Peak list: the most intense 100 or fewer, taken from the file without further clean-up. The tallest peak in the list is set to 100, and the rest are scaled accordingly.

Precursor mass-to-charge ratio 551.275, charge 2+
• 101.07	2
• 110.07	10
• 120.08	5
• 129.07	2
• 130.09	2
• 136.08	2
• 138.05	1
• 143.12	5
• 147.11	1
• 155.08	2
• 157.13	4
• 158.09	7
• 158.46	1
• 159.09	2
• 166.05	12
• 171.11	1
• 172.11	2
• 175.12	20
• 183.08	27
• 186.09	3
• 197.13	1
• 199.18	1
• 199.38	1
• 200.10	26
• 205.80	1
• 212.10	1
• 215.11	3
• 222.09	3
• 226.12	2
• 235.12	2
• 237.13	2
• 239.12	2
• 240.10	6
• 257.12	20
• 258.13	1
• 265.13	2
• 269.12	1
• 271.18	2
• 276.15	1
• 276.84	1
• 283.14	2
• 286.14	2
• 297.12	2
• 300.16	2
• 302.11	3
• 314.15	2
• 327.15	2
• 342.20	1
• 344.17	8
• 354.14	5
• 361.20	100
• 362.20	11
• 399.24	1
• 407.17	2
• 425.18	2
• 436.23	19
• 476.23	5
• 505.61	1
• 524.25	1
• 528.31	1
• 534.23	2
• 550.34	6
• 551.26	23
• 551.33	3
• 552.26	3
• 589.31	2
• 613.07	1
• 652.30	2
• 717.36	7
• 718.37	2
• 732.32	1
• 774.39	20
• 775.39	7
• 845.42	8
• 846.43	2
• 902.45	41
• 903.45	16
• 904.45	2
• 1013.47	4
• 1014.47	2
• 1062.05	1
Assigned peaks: 175.12 is y1 +R, 361.20 is y2 +W, 476.23 is y3 +D, 589.31 is y4 +L, 717.36 is y6 +GA, 774.39 is y7 +G, 845.42 is y8 +A, 902.45 is y9 +G, 200.10 is b2 +AQ, 257.12 is b3 +G, 158.09 is y1-NH3, 344.17 is y2-NH3, 1013.47 is y10-NH3, 183.08 is b2-NH3, 239.12 is b3-H2O, 240.10 is b3-NH3, 425.18 is b6-NH3, 172.11 is a2, 129.07 is internal GA, 186.09 is internal QG, 302.11 is internal DW, 314.15 is internal QGAG, 101.07 is immonium Q, 159.09 is immonium W, 258.13 is b3 13C, 362.20 is y2 13C, 718.37 is y6 13C, 775.39 is y7 13C, 846.43 is y8 13C, 903.45 is y9 13C, 904.45 is y9 13C2, 1014.47 is y10-NH3 13C
Rank 1: AQGAGGALDWR 99%
Modifications: none
Monoisotopic mass: 1100.5363 Da
Share of listed intensity explained: 70%
Protein: Eukaryotic translation initiation factor 3 subunit D (NCU07380, Q7S2I2)
Position in protein: 443-453
Species: Neurospora crassa
Precursor neutral mass: 1100.535 Da
Stretches of unproven order: A1-Q2, G6-A7

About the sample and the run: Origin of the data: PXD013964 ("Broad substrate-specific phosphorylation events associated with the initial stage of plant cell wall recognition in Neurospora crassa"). The sample originates from Neurospora crassa. Experimental condition: strain: FGSC 2489; genotype: wild type; medium: Vogel's salts, pre-grown on 2% sucrose; treatment: D-xylose; dose: 2 mM; time: 2 minute. Protease: trypsin. Which instrument? Q Exactive.